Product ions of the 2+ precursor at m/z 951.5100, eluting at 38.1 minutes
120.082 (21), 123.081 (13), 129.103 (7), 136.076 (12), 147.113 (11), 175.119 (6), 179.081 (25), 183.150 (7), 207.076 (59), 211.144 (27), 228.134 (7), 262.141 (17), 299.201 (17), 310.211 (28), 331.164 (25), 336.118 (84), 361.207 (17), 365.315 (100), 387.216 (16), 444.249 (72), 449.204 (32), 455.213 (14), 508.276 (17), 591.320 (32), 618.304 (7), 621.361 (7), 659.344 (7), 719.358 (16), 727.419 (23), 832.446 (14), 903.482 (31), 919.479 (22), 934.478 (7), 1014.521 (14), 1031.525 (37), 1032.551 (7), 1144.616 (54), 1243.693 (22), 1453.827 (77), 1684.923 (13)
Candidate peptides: {"[Carbamyl]-YELPLVIQALTNIEDK": "99%"}
Molecular formula: C86H140N20O28 | Mass error: -4.8 ppm | Matched intensity: 60% | Bonds covered: 12 of 15 | Organism: Homo sapiens
Peaks accounted for:
147.113: y1
262.141: y2
618.304: y5
719.358: y6
832.446: y7
903.482: y8
1031.525: y9
1144.616: y10
1243.693: y11
1453.827: y13
727.419: y13++
207.076: b1
336.118: b2
449.204: b3
659.344: b5
129.103: y1-H2O
1014.521: y9-NH3
179.081: a1
183.150: internal LP-CO
211.144: internal LP
228.134: internal NI
310.211: internal PLV
136.076: Y immonium

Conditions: Species of origin: Homo sapiens. Sample details: run type: fraction series; strain: HEK293; material: cells; fraction: 03. The sample was digested using trypsin. The spectra were recorded with HCD fragmentation.